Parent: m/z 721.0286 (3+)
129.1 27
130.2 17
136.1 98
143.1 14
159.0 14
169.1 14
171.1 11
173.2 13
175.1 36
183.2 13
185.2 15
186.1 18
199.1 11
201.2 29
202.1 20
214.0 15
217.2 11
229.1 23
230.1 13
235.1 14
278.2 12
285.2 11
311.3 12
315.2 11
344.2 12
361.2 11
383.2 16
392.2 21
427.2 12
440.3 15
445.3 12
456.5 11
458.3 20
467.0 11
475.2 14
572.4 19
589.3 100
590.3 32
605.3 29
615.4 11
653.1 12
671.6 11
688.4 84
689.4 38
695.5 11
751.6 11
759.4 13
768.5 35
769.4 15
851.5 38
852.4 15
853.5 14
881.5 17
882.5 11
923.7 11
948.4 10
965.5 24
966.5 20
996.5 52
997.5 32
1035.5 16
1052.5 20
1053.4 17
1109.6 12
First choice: KTVEFYLDLSNYVNNWR
Confidence: very strong
Mods: none | Elemental formula: C100H145N25O29 | Precursor error: -0.0 ppm | Intensity explained: 59% | Bond coverage: 13 of 16 | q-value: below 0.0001 | Protein match: Luciferase-like domain-containing protein (MSMEG_1513, A0QSK7) | Protein's organism: Mycolicibacterium smegmatis
Identified fragments: y(1) = 175.1, y(2) = 361.2, y(3) = 475.2, y(4) = 589.3, y(5) = 688.4, y(6) = 851.5, y(7) = 965.5, y(8) = 1052.5, b(4) = 458.3, b(5) = 605.3, b(6) = 768.5, b(7) = 881.5, b(8) = 996.5, b(9) = 1109.6, y(2)-NH3 = 344.2, y(8)-NH3 = 1035.5, b(3)-H2O = 311.3, b(4)-H2O = 440.3, imm. Y = 136.1, imm. W = 159.0, y(4)+i = 590.3, y(5)+i = 689.4, b(6)+i = 769.4, b(7)+i = 882.5, b(8)+i = 997.5, y(8)+i = 1053.4

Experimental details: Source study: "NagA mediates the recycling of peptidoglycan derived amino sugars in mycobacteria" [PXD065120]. The sample was obtained from Mycolicibacterium smegmatis. The sample: material: whole cells; medium: Middlebrook 7H9; time: mid-exponential phase (OD600 0.8); genotype: wild type. Proteins were proteolysed with trypsin. For these measurements the instrument was Orbitrap Fusion. Low-resolution MS/MS; allow 0.5 m/z on fragment masses.